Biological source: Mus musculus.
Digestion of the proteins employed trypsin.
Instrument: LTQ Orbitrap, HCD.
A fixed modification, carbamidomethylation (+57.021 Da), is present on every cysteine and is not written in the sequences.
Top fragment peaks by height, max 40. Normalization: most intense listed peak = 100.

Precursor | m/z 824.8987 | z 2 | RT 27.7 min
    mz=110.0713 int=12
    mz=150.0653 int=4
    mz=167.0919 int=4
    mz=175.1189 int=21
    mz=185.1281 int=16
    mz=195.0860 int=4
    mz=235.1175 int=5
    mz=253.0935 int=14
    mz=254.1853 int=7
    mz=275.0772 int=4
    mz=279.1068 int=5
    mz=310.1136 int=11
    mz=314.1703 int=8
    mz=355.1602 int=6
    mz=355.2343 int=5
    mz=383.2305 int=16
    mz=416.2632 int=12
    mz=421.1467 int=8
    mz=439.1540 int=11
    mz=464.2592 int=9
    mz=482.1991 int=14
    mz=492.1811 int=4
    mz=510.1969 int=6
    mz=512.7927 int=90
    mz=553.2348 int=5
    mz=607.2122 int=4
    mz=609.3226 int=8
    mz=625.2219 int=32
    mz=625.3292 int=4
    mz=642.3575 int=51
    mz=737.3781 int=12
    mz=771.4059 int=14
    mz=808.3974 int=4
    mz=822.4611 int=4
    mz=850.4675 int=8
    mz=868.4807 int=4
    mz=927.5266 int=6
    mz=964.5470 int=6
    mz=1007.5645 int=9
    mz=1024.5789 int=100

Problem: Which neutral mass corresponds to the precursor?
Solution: Take the m/z, subtract 1.00728, multiply what remains by 2, and you get 1647.783 Da.

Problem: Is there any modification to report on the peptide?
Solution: Yes, record dimethylation on K8.

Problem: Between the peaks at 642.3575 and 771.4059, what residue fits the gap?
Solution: With a residue mass of 129.0426, glutamate (E) matches the gap of 129.0484.

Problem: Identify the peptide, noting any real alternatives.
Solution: GEEGHDPK(me2)EPEQLR
Confidence in the match: 90%
Other candidates: -

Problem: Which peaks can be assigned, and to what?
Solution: 175.1189 y(1), 416.2632 y(3), 642.3575 y(5), 771.4059 y(6), 927.5266 y(7), 1024.5789 y(8), 512.7927 y(8)^2, 510.1969 b(5), 625.2219 b(6), 625.3292 y(5)-NH3, 492.1811 b(5)-H2O, 607.2122 b(6)-H2O, 482.1991 a(5), 167.0919 int. GH-CO, 195.0860 int. GH, 253.0935 int. HD, 254.1853 int. PK(me2), 310.1136 int. GHD, 355.1602 int. PEQ, 383.2305 int. PK(me2)E, 439.1540 int. EGHD, 609.3226 int. PK(me2)EPE, 737.3781 int. PK(me2)EPEQ, 110.0713 Imm-H

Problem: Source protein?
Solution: Heterogeneous nuclear ribonucleoprotein A3 (Hnrnpa3, Q8BG05), residues 22 to 35.

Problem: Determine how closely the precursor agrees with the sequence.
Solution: The computed m/z is 824.8999; the error is therefore -1.5 ppm.